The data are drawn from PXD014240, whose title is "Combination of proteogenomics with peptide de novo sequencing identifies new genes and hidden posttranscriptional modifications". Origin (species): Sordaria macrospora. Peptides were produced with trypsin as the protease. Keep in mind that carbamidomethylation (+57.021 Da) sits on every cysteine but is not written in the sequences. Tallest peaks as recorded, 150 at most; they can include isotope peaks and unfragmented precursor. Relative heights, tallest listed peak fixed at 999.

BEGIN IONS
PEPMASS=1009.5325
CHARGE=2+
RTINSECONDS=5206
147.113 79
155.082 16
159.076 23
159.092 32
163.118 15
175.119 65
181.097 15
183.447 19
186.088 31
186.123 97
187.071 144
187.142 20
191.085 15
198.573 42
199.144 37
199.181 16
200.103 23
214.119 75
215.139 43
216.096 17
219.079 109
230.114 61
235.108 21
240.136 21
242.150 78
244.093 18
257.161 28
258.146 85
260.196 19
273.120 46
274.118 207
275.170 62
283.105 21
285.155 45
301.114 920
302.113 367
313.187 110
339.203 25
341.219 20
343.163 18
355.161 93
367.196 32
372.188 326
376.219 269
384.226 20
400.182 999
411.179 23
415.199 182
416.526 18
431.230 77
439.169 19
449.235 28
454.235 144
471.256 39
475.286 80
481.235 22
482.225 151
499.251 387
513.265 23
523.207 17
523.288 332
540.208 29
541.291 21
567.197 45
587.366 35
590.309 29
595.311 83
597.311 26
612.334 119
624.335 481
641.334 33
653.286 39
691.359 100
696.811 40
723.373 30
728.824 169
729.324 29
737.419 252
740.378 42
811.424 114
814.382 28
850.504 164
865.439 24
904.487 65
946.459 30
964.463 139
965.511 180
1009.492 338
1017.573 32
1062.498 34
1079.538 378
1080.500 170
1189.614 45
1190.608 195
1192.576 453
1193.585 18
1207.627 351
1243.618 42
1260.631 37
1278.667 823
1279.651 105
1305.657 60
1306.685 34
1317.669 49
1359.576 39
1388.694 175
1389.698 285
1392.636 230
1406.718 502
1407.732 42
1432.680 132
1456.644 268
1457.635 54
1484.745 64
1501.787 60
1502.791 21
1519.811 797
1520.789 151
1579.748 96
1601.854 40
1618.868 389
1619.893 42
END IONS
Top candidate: DANVVLQAQNDLLTFTQK (confident)
Modifications: none; Molecular formula: C88H144N24O30; Calculated monoisotopic mass: 2017.0480 Da; Mass error: +1.2 ppm; Intensity explained: 62%; Bonds covered: 14 of 17; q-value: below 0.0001; From protein: Peroxin 8 (SMACR_00126, A0A8S8ZTS5); Neutral mass: 2017.050 Da
Interpreted peaks:
147.113,y1
159.076,a2
186.088,int. AN
186.123,int. NV-CO
187.071,b2
187.142,int. LT-CO
199.144,int. VV
200.103,int. QA
214.119,int. NV
215.139,int. LT
230.114,int. TQ
242.150,int. LQ
257.161,y2-H2O
258.146,y2-NH3
273.120,a3
275.170,y2
283.105,b3-H2O
285.155,int. ANV
301.114,b3
313.187,int. NVV
341.219,int. VLQ
343.163,int. NDL
372.188,a4
376.219,y3
384.226,int. ANVV
400.182,b4
471.256,a5
481.235,b5-H2O
482.225,b5-NH3
499.251,b5
523.288,y4
595.311,b6-NH3
612.334,b6
624.335,y5
723.373,b7-NH3
737.419,y6
811.424,b8
850.504,y7
1189.614,y10-H2O
1190.608,y10-NH3
1207.627,y10
1278.667,y11
1389.698,y12-NH3
1406.718,y12
1407.732,y12 isotope
1501.787,y13-H2O
1502.791,y13-H2O isotope
1519.811,y13
1601.854,y14-NH3
1618.868,y14